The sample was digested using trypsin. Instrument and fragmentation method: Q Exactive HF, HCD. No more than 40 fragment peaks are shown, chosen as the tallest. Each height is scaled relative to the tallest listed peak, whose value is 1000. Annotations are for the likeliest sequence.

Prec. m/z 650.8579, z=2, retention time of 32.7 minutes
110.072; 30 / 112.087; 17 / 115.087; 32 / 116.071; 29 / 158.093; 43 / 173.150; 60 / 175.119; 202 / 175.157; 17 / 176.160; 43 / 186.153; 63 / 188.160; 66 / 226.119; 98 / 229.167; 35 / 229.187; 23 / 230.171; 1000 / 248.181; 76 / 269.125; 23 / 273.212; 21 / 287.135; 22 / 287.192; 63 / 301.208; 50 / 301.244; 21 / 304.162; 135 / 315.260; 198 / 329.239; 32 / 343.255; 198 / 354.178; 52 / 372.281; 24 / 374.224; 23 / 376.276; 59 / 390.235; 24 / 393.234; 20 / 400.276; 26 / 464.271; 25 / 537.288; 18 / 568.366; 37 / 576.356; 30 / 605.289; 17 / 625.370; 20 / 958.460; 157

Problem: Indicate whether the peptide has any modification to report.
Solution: Yes, this peptide has a TMT 6/10/11-plex tag on the N-terminus.

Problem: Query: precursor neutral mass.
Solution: Taking the proton mass 1.00728 off the m/z and then multiplying by 2 gives 1299.701 Da.

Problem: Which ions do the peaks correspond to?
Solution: imm R-NH3 (112.087); y1-NH3 (158.093); y1 (175.119); intact tag (230.171); y2-NH3 (287.135); y2 (304.162); a1 (315.260); b1 (343.255); int. PQQ (354.178); b3 (568.366); y5 (605.289); y8 (958.460)

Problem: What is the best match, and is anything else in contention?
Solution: [TMT6plex]-LPQQTAEER, 99%

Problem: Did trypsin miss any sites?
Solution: Missed cleavages: none.

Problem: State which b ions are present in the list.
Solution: b1 and b3.

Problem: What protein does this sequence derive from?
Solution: NAD(P)-binding domain-containing protein (EMIHUDRAFT_433662, R1DSY9), residues 290 to 298.

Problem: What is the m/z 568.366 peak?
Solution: Identity of m/z 568.366: b3 - the first 3 residues (LPQ), charge 1+.